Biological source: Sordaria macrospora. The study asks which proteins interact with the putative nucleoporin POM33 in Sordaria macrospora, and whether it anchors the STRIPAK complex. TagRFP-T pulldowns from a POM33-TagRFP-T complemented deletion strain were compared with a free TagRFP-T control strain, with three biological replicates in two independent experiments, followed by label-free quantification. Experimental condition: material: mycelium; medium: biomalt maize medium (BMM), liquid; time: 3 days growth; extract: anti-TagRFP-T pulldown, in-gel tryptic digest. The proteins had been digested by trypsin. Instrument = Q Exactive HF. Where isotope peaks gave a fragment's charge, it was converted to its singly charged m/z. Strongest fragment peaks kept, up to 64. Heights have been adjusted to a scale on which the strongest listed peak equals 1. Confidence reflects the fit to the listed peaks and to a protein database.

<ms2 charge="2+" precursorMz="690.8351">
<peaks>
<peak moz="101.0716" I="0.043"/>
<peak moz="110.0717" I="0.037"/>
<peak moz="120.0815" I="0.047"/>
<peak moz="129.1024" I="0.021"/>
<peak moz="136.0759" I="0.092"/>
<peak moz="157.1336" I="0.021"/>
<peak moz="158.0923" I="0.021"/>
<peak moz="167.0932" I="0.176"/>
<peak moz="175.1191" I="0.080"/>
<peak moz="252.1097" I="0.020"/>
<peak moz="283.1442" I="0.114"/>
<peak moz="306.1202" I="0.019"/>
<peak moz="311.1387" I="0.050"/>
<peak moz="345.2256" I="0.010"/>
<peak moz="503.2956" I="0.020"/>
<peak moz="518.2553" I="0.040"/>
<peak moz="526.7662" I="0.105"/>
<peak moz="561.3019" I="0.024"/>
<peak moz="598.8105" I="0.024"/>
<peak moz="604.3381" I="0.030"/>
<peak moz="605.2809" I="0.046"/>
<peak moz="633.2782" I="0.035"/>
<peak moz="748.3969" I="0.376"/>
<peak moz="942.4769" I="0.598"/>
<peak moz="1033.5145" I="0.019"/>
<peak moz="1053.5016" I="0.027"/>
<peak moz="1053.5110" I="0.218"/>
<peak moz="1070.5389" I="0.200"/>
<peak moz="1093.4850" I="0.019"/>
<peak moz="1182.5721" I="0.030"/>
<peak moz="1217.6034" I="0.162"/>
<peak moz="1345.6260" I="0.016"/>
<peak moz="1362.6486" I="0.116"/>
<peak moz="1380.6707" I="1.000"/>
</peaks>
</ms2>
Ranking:
#1 YFQH(cam)GSTASGLR	medium
Precursor neutral mass: 1379.656 Da
Peak assignments: imm Q at 101.0716 | imm H at 110.0717 | imm F at 120.0815 | imm Y at 136.0759 | y1-NH3 at 158.0923 | y1 at 175.1191 | internal H(cam)G at 252.1097 | a2 at 283.1442 | b2 at 311.1387 | y3 at 345.2256 | y5 at 503.2956 | y10-H2O(2+) at 526.7662 | y6 at 604.3381 | a4 at 605.2809 | b4 at 633.2782 | y8 at 748.3969 | y9 at 942.4769 | y10-NH3 at 1053.5110 | y10 at 1070.5389 | y11 at 1217.6034 | precursor at 1380.6707